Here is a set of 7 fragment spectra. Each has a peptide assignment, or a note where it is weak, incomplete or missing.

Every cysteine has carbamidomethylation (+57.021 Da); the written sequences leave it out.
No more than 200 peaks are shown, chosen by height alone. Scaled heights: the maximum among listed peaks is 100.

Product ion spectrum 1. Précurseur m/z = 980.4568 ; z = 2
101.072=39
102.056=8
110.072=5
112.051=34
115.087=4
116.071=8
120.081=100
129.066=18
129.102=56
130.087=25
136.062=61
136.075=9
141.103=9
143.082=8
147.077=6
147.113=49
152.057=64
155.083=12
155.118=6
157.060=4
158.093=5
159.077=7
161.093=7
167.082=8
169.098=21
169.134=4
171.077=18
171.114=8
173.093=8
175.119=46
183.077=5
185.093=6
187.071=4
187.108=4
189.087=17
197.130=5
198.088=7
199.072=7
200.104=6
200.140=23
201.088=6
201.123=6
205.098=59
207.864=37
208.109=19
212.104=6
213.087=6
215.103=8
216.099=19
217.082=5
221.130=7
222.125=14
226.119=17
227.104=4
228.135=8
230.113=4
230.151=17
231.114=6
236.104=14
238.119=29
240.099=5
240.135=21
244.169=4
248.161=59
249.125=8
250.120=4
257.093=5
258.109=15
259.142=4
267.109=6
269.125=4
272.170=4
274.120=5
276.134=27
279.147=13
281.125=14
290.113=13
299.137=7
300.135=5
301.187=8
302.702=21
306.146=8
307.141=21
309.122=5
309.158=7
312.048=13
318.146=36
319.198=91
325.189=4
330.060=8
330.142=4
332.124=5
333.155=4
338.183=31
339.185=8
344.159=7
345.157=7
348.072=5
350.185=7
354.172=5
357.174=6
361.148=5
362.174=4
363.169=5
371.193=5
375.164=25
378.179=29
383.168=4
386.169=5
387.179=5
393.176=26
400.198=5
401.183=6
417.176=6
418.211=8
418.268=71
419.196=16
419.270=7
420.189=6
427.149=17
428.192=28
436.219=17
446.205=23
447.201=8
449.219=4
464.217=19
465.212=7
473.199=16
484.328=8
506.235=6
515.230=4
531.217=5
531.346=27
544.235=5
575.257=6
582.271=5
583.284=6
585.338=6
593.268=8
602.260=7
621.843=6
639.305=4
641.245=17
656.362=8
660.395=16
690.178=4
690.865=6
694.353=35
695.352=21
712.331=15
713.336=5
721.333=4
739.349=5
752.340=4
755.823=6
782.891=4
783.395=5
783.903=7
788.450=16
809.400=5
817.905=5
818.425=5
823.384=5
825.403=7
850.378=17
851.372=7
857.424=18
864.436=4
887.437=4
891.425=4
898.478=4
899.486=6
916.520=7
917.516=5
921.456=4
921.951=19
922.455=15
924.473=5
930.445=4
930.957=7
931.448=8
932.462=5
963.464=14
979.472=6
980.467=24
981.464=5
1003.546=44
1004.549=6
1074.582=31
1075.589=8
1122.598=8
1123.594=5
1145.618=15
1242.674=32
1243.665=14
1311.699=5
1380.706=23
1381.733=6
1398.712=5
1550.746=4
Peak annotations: 147.113 -> y1+; 248.161 -> y2+; 319.198 -> y3+; 418.268 -> y4+; 531.346 -> y5+; 660.395 -> y6+; 788.450 -> y7+; 916.520 -> y8+; 1003.546 -> y9+; 1074.582 -> y10+; 1145.618 -> y11+; 1242.674 -> y12+; 621.843 -> y12++; 189.087 -> b2+; 393.176 -> b4+; 464.217 -> b5+; 129.102 -> y1-H2O+; 130.087 -> y1-NH3+; 230.151 -> y2-H2O+; 301.187 -> y3-H2O+; 899.486 -> y8-NH3+; 1311.699 -> y13-H3PO4+; 1398.712 -> y14-H3PO4+; 171.077 -> b2-H2O+; 318.146 -> b3-H2O+; 375.164 -> b4-H2O+; 446.205 -> b5-H2O+; 161.093 -> a2+; 436.219 -> a5+; 198.088 -> int. GAS-H2O; 212.104 -> int. AAS-H2O; 216.099 -> int. GAS; 230.113 -> int. AAS; 240.135 -> int. PAA; 276.134 -> int. FGA; 306.146 -> int. TFG; 344.159 -> int. SQQ; 363.169 -> int. FGAS; 371.193 -> int. QEI; 386.169 -> int. QQE; 473.199 -> int. SQQE; 583.284 -> int. PAASQQ; 101.072 -> immonium Q; 102.056 -> immonium E; 120.081 -> immonium F; 419.270 -> y4+ isotope; 917.516 -> y8+ isotope; 1004.549 -> y9+ isotope; 1075.589 -> y10+ isotope
Leading candidate: STFGASS(ph)PAASQQEIVATK
Est. probability: 70%
Also possible: STFGAS(ph)SPAASQQEIVATK (30%)

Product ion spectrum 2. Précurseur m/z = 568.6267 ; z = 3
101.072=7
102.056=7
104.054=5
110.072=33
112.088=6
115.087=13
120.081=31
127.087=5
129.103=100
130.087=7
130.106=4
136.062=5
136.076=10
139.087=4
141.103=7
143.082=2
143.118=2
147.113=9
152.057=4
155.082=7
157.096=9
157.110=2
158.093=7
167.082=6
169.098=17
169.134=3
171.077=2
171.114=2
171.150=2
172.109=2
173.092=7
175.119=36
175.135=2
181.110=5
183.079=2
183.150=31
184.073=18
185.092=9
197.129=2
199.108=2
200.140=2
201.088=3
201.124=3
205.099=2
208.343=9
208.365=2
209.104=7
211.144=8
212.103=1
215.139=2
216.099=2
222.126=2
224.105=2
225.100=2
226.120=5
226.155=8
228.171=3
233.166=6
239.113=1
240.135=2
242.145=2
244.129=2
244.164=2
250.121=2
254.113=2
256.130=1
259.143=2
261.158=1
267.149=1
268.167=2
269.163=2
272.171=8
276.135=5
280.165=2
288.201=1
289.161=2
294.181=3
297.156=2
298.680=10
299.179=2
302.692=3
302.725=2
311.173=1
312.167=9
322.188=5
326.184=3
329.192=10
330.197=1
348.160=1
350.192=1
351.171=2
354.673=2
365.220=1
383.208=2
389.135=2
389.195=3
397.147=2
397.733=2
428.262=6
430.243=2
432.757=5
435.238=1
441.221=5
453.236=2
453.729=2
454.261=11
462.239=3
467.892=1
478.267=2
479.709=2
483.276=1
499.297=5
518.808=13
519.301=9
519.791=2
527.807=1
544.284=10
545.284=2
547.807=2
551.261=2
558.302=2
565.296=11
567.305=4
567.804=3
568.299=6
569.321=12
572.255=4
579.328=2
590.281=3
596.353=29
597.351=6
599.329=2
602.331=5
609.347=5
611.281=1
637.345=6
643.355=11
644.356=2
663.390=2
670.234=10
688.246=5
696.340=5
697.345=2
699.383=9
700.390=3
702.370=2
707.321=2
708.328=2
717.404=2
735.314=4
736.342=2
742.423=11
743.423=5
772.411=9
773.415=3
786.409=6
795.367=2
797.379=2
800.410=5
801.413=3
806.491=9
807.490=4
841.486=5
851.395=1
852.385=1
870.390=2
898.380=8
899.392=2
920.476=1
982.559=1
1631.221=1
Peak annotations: 175.119 -> y1+; 329.192 -> y3+; 428.262 -> y4+; 499.297 -> y5+; 596.353 -> y6+; 298.680 -> y6++; 806.491 -> y8+; 462.239 -> y13+++; 688.246 -> b5+; 898.380 -> b7+; 157.110 -> y1-H2O+; 158.093 -> y1-NH3+; 312.167 -> y3-NH3+; 579.328 -> y6-NH3+; 389.195 -> b3-H2O+; 670.234 -> b5-H2O+; 800.410 -> b7-H3PO4+; 870.390 -> a7+; 268.167 -> int. PAV; 365.220 -> int. PAVP; 112.088 -> immonium R-NH3; 136.076 -> immonium Y; 299.179 -> y6++ isotope; 330.197 -> y3+ isotope; 597.351 -> y6+ isotope; 801.413 -> b7-H3PO4+ isotope; 807.490 -> y8+ isotope
Leading candidate: RYSNS(ph)PIPLPAVPGR
Est. probability: 50%
Also possible: RYS(ph)NSPIPLPAVPGR (35%); RY(ph)SNSPIPLPAVPGR (15%)

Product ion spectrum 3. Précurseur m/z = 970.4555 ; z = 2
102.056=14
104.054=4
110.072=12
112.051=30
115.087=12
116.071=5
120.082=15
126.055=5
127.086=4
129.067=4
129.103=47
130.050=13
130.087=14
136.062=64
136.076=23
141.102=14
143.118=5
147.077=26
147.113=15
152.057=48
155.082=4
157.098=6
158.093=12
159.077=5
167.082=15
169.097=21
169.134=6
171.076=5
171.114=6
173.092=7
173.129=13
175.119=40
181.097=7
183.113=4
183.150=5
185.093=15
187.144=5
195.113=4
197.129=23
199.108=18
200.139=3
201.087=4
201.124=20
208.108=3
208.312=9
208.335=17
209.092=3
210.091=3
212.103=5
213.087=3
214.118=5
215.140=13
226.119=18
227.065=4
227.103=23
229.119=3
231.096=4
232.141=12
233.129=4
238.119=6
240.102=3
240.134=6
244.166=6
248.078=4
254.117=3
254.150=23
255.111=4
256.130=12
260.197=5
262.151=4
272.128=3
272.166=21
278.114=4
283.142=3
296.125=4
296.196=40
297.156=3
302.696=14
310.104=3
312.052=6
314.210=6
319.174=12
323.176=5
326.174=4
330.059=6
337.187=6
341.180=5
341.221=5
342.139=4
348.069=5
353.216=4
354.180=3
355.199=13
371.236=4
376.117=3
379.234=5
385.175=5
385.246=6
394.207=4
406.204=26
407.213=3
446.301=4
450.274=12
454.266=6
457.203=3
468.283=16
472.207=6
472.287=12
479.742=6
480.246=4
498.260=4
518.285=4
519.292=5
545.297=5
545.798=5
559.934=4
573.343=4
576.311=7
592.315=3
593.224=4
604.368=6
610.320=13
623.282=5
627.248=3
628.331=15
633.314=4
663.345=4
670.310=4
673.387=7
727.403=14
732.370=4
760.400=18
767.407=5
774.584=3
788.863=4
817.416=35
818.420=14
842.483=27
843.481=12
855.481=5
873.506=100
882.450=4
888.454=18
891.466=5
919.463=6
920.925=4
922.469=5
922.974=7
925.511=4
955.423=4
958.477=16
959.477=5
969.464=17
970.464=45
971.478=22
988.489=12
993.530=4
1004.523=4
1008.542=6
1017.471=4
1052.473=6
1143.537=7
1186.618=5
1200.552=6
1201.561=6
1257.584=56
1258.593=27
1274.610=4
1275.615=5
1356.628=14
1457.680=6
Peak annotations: 175.119 -> y1+; 232.141 -> y2+; 319.174 -> y3+; 406.204 -> y4+; 519.292 -> y5+; 576.311 -> y6+; 663.345 -> y7+; 760.400 -> y8+; 817.416 -> y9+; 888.454 -> y10+; 215.140 -> b2+; 314.210 -> b3+; 385.246 -> b4+; 1052.473 -> b11+; 158.093 -> y1-NH3+; 1143.537 -> y13-H3PO4+; 1200.552 -> y14-H3PO4+; 1257.584 -> y15-H3PO4+; 1457.680 -> y17-H3PO4+; 197.129 -> b2-H2O+; 296.196 -> b3-H2O+; 468.283 -> b5-H2O+; 187.144 -> a2+; 970.464 -> parent++; 214.118 -> int. VGG; 226.119 -> int. AGP; 355.199 -> int. PSGL; 102.056 -> immonium E; 818.420 -> y9+ isotope; 1201.561 -> y14-H3PO4+ isotope; 1258.593 -> y15-H3PO4+ isotope
Leading candidate: LTVATVGGGS(ph)EAGPSGLSSGR
Est. probability: 98%

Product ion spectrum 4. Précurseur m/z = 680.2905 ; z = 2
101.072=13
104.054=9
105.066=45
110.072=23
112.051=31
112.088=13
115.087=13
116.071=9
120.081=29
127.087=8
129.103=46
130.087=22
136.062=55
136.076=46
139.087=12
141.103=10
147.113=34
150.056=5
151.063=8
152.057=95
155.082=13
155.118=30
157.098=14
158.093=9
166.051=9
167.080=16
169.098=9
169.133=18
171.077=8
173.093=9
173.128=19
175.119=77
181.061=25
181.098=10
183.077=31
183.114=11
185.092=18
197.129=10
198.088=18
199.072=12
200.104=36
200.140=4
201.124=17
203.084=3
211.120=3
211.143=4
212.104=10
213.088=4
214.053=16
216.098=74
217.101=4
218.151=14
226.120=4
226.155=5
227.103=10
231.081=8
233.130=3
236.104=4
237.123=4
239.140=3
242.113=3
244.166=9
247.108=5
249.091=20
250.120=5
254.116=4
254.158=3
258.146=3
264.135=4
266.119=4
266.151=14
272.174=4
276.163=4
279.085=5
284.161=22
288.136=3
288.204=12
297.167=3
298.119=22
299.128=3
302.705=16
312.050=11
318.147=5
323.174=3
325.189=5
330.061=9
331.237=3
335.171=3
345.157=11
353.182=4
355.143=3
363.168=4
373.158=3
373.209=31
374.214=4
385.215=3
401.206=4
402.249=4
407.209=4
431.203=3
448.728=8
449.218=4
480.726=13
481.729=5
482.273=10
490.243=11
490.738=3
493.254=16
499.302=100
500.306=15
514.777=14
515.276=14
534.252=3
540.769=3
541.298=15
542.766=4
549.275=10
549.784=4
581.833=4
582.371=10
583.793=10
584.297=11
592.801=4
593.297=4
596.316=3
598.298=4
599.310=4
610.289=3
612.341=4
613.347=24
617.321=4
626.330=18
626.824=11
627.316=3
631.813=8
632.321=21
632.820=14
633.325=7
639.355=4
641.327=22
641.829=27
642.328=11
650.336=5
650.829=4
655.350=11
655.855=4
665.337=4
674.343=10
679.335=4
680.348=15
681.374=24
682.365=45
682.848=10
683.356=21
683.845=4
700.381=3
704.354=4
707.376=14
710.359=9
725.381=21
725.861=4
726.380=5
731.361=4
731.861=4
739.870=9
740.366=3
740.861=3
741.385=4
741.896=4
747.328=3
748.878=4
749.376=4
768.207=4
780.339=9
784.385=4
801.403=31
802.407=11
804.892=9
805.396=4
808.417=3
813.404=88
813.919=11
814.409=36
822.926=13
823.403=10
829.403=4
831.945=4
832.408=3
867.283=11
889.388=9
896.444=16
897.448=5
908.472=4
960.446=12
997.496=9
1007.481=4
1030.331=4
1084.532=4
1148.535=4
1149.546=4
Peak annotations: 175.119 -> y1+; 288.204 -> y2+; 402.249 -> y3+; 499.302 -> y4+; 613.347 -> y5+; 780.339 -> y6+; 201.124 -> b2+; 158.093 -> y1-NH3+; 385.215 -> y3-NH3+; 482.273 -> y4-NH3+; 596.316 -> y5-NH3+; 682.365 -> y6-H3PO4+; 813.404 -> y7-H3PO4+; 407.209 -> y7-H3PO4++; 960.446 -> y8-H3PO4+; 480.726 -> y8-H3PO4++; 1148.535 -> y10-H3PO4+; 183.114 -> b2-H2O+; 284.161 -> b3-H2O+; 431.203 -> b4-H2O+; 173.128 -> a2+; 325.189 -> int. PNL; 104.054 -> immonium M; 112.088 -> immonium R-NH3; 500.306 -> y4+ isotope; 814.409 -> y7-H3PO4+ isotope; 1149.546 -> y10-H3PO4+ isotope
Leading candidate: LSTM(ox)MS(ph)NPNLR
Est. probability: 95%

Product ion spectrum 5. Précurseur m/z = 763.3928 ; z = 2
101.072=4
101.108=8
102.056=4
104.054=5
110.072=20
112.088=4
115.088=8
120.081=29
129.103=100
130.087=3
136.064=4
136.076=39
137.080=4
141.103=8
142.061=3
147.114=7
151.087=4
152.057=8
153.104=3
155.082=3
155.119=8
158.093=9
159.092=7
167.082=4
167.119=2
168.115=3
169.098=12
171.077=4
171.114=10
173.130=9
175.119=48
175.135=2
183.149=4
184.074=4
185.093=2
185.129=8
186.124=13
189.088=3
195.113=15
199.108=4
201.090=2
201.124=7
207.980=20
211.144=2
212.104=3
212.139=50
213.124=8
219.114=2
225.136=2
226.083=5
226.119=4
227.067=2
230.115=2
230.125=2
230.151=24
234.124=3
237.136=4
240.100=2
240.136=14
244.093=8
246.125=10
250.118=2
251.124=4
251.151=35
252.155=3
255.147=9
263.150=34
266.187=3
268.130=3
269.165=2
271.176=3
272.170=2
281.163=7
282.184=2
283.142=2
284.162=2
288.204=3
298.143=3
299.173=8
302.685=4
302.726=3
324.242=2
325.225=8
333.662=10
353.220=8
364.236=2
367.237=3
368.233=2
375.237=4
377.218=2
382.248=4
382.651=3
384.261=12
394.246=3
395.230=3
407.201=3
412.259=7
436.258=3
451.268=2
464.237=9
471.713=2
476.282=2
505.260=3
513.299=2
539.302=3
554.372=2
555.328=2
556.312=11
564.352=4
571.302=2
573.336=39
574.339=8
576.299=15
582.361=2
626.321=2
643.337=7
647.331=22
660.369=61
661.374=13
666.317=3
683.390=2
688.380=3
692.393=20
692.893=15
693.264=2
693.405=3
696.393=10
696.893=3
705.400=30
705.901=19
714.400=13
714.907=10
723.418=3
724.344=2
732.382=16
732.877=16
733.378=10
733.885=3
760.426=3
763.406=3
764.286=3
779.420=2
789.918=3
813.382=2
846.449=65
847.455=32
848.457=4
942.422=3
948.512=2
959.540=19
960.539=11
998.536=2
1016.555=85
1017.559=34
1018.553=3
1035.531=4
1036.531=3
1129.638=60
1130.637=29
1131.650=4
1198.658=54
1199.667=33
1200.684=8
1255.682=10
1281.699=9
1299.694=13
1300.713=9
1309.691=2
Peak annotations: 175.119 -> y1+; 288.204 -> y2+; 375.237 -> y3+; 476.282 -> y4+; 573.336 -> y5+; 660.369 -> y6+; 846.449 -> y7+; 959.540 -> y8+; 1016.555 -> y9+; 1129.638 -> y10+; 230.151 -> b2+; 158.093 -> y1-NH3+; 271.176 -> y2-NH3+; 555.328 -> y5-H2O+; 556.312 -> y5-NH3+; 643.337 -> y6-NH3+; 998.536 -> y9-H2O+; 1198.658 -> y11-H3PO4+; 212.139 -> b2-H2O+; 213.124 -> b2-NH3+; 299.173 -> b3-H3PO4+; 412.259 -> b4-H3PO4+; 582.361 -> b6-H3PO4+; 101.108 -> a1+; 714.400 -> parent-H3PO4++; 167.082 -> int. SP-H2O; 171.077 -> int. TS-H2O; 171.114 -> int. IG; 173.130 -> int. SL-CO; 185.093 -> int. SP; 189.088 -> int. TS; 199.108 -> int. PT; 201.124 -> int. SL; 112.088 -> immonium R-NH3; 159.092 -> immonium W; 574.339 -> y5+ isotope; 661.374 -> y6+ isotope; 714.907 -> parent-H3PO4++ isotope; 847.455 -> y7+ isotope; 848.457 -> y7+ 2nd isotope; 960.539 -> y8+ isotope; 1017.559 -> y9+ isotope; 1130.637 -> y10+ isotope; 1131.650 -> y10+ 2nd isotope; 1199.667 -> y11-H3PO4+ isotope
Leading candidate: KTS(ph)IGLWSPTSLR
Est. probability: 99%

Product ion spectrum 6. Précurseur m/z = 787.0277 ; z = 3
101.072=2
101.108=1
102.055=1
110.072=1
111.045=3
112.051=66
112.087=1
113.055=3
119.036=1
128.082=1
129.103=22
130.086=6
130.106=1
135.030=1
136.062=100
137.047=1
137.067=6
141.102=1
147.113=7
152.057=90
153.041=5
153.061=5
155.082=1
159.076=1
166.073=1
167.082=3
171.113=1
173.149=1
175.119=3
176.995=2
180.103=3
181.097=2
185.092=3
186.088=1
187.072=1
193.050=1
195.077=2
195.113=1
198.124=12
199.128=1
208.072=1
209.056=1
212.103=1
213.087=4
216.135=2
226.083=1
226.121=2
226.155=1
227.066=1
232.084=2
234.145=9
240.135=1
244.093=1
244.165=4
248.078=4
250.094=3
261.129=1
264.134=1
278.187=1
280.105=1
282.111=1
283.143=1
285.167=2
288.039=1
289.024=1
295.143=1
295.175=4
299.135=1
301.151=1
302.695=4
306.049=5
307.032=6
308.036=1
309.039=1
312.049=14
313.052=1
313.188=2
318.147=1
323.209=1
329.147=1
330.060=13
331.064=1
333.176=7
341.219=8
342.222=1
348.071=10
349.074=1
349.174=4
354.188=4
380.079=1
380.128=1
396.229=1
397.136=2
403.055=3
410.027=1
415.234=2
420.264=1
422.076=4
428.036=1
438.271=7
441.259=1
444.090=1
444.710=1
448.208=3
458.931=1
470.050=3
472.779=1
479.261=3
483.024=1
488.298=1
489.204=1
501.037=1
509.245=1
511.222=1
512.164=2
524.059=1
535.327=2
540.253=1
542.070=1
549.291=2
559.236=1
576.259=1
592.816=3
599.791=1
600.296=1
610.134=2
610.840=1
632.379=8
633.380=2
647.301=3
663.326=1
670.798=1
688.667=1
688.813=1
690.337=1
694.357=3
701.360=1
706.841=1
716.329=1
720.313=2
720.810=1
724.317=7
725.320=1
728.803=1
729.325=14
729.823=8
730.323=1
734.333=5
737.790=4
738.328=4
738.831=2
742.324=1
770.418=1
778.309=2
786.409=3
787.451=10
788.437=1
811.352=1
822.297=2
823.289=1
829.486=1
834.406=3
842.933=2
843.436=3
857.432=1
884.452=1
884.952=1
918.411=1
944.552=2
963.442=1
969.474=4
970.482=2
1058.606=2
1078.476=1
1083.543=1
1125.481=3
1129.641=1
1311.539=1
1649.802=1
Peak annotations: 147.113 -> y1+; 244.165 -> y2+; 341.219 -> y3+; 171.113 -> y3++; 438.271 -> y4+; 535.327 -> y5+; 632.379 -> y6+; 944.552 -> y9+; 472.779 -> y9++; 1058.606 -> y11+; 1129.641 -> y12+; 842.933 -> y17++; 216.135 -> b2+; 313.188 -> b3+; 129.103 -> y1-H2O+; 130.086 -> y1-NH3+; 226.155 -> y2-H2O+; 323.209 -> y3-H2O+; 420.264 -> y4-H2O+; 829.486 -> y8-H2O+; 884.452 -> y18-H3PO4++; 198.124 -> b2-H2O+; 295.175 -> b3-H2O+; 396.229 -> b4-H3PO4+; 101.072 -> immonium Q; 101.108 -> immonium K; 102.055 -> immonium E; 130.106 -> y1-H2O+ isotope; 199.128 -> b2-H2O+ isotope; 342.222 -> y3+ isotope; 633.380 -> y6+ isotope; 843.436 -> y17++ isotope; 884.952 -> y18-H3PO4++ isotope
Leading candidate: SKPT(ph)T(ph)PSNEQAGGPSKPPPPPK
Est. probability: 50%
Also possible: S(ph)KPTT(ph)PSNEQAGGPSKPPPPPK (20%); SKPTT(ph)PS(ph)NEQAGGPSKPPPPPK (10%); SKPT(ph)TPS(ph)NEQAGGPSKPPPPPK (5%); other (15%)

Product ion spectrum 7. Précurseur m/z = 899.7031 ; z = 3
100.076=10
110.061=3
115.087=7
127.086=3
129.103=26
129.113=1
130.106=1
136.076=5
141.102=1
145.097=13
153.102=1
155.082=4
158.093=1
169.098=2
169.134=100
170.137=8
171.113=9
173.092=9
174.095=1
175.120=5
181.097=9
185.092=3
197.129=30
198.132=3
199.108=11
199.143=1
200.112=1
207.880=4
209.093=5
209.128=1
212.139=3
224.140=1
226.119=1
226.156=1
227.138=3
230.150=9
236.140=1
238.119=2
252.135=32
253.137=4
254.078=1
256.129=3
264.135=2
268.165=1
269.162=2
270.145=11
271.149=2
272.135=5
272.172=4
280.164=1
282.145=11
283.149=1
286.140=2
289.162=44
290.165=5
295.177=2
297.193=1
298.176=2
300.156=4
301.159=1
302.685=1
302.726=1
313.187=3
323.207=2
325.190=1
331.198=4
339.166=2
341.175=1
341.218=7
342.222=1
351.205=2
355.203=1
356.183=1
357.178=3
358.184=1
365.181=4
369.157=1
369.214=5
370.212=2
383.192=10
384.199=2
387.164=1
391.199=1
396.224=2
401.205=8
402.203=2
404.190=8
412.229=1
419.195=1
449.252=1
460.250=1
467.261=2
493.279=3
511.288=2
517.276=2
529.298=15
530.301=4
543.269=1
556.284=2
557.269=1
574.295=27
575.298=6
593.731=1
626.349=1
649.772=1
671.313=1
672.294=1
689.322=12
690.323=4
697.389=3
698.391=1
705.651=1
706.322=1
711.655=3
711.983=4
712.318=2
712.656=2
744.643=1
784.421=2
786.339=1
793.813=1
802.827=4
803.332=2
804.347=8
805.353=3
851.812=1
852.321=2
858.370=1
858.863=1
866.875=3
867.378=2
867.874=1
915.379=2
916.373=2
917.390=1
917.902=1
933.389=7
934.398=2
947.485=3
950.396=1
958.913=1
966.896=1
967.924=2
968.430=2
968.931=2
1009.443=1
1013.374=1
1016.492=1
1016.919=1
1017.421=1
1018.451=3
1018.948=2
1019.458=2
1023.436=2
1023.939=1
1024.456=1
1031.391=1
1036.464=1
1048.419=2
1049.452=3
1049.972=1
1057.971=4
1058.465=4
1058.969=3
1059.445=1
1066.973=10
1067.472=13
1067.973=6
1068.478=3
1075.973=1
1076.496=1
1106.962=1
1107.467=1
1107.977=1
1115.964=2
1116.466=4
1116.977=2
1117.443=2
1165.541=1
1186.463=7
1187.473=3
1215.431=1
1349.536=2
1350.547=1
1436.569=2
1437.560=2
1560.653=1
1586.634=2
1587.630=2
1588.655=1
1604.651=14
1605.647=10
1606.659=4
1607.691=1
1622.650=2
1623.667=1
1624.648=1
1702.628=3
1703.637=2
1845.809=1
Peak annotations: 175.120 -> y1+; 289.162 -> y2+; 404.190 -> y3+; 517.276 -> y4+; 574.295 -> y5+; 689.322 -> y6+; 804.347 -> y7+; 933.389 -> y8+; 1048.419 -> y9+; 173.092 -> b2+; 270.145 -> b3+; 369.214 -> b4+; 449.252 -> b9++; 158.093 -> y1-NH3+; 271.149 -> y2-H2O+; 272.135 -> y2-NH3+; 387.164 -> y3-NH3+; 556.284 -> y5-H2O+; 557.269 -> y5-NH3+; 671.313 -> y6-H2O+; 672.294 -> y6-NH3+; 786.339 -> y7-H2O+; 915.379 -> y8-H2O+; 916.373 -> y8-NH3+; 1031.391 -> y9-NH3+; 1117.443 -> y10-H3PO4+; 1702.628 -> y15-H3PO4+; 851.812 -> y15-H3PO4++; 1016.919 -> y18-H3PO4++; 1115.964 -> y20-H3PO4++; 155.082 -> b2-H2O+; 252.135 -> b3-H2O+; 351.205 -> b4-H2O+; 145.097 -> a2+; 341.218 -> a4+; 280.164 -> int. TPV-H2O; 282.145 -> int. PTT-H2O; 286.140 -> int. DGI; 297.193 -> int. KPA; 298.176 -> int. TPV; 300.156 -> int. PTT; 313.187 -> int. TTK-H2O; 331.198 -> int. TTK; 401.205 -> int. PTTT; 529.298 -> int. PTTTK; 626.349 -> int. PTTTKP; 129.113 -> immonium R; 136.076 -> immonium Y; 174.095 -> b2+ isotope; 253.137 -> b3-H2O+ isotope; 283.149 -> int. PTT-H2O isotope; 290.165 -> y2+ isotope; 301.159 -> int. PTT isotope; 342.222 -> a4+ isotope; 530.301 -> int. PTTTK isotope; 575.298 -> y5+ isotope; 690.323 -> y6+ isotope; 805.353 -> y7+ isotope; 852.321 -> y15-H3PO4++ isotope; 934.398 -> y8+ isotope; 1017.421 -> y18-H3PO4++ isotope; 1116.466 -> y20-H3PO4++ isotope; 1116.977 -> y20-H3PO4++ 2nd isotope; 1703.637 -> y15-H3PO4+ isotope
Leading candidate: ATPVPTTTKPAS(ph)YSS(ph)DEDDGIDNR
Est. probability: 15%
Also possible: ATPVPTTTKPASYS(ph)S(ph)DEDDGIDNR (10%); ATPVPTTTKPAS(ph)YS(ph)SDEDDGIDNR (10%); ATPVPT(ph)TTKPASYS(ph)SDEDDGIDNR (5%); other (60%)

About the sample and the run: Organism(s): Neurospora crassa. Protease: trypsin. The instrument was Q Exactive.